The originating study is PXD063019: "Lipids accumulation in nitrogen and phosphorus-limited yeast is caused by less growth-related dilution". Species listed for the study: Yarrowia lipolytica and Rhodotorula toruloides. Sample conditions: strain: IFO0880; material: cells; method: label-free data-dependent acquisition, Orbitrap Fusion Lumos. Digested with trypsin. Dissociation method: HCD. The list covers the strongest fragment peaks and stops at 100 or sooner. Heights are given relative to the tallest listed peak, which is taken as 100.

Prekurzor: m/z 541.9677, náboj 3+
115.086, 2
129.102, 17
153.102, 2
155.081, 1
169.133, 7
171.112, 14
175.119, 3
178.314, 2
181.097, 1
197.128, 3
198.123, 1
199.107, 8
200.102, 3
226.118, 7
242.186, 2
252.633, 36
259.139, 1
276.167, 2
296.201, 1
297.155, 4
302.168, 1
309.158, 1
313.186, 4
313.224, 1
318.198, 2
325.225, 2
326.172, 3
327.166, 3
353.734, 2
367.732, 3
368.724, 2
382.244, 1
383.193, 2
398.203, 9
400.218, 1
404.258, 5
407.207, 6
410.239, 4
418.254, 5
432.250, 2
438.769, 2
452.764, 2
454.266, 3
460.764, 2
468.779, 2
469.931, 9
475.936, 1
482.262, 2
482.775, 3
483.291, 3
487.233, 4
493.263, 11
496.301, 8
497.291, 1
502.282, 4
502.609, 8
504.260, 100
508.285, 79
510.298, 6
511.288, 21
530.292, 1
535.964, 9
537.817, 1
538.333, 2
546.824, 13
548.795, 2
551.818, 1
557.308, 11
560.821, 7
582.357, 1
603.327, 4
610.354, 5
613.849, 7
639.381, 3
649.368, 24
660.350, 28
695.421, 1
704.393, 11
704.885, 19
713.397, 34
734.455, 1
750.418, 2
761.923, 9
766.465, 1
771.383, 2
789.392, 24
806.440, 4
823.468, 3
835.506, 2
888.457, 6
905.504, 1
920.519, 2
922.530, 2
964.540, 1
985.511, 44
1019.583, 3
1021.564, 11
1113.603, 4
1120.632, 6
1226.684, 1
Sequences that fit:
1) TPQAIKPVEGVPMTR (confidence 99%)
Precursor mass error: -0.1 ppm; Intensity explained: 84%; Bonds covered: 14 of 14; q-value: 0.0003; Neutral mass: 1622.881 Da
Fragment ions:
| m/z | ion |
|---|---|
| 169.133 | internal PV-CO |
| 171.112 | a2 |
| 175.119 | y1 |
| 181.097 | b2-H2O |
| 197.128 | internal PV |
| 198.123 | internal PQ-CO |
| 199.107 | b2 |
| 200.102 | internal QA |
| 226.118 | internal PQ |
| 242.186 | internal IK |
| 252.633 | y4²⁺ |
| 259.139 | y2-NH3 |
| 276.167 | y2 |
| 297.155 | internal PQA |
| 302.168 | y5²⁺ |
| 309.158 | b3-H2O |
| 313.186 | internal QAI |
| 313.224 | internal AIK |
| 325.225 | internal KPV |
| 326.172 | internal PVE |
| 327.166 | b3 |
| 368.724 | b7²⁺ |
| 383.193 | internal PVEG |
| 398.203 | b4 |
| 407.207 | y3 |
| 410.239 | internal PQAI |
| 418.254 | b8²⁺ |
| 454.266 | internal KPVE |
| 475.936 | y13³⁺ |
| 482.262 | internal PVEGV |
| 482.775 | b9²⁺ |
| 483.291 | a5 |
| 487.233 | y4-NH3 |
| 493.263 | y9²⁺ |
| 502.282 | b10-H2O²⁺ |
| 504.260 | y4 |
| 508.285 | y14³⁺ |
| 511.288 | b5 |
| 535.964 | precursor-H2O³⁺ |
| 538.333 | internal PQAIK |
| 548.795 | y10-NH3²⁺ |
| 551.818 | b11-H2O²⁺ |
| 557.308 | y10²⁺ |
| 560.821 | b11²⁺ |
| 603.327 | y5 |
| 613.849 | y11²⁺ |
| 639.381 | b6 |
| 649.368 | y12²⁺ |
| 660.350 | y6 |
| 704.393 | y13-H2O²⁺ |
| 704.885 | y13-NH3²⁺ |
| 713.397 | y13²⁺ |
| 761.923 | y14²⁺ |
| 771.383 | y7-H2O |
| 789.392 | y7 |
| 835.506 | b8 |
| 888.457 | y8 |
| 964.540 | b9 |
| 985.511 | y9 |
| 1021.564 | b10 |
| 1113.603 | y10 |
| 1120.632 | b11 |
| 1226.684 | y11 |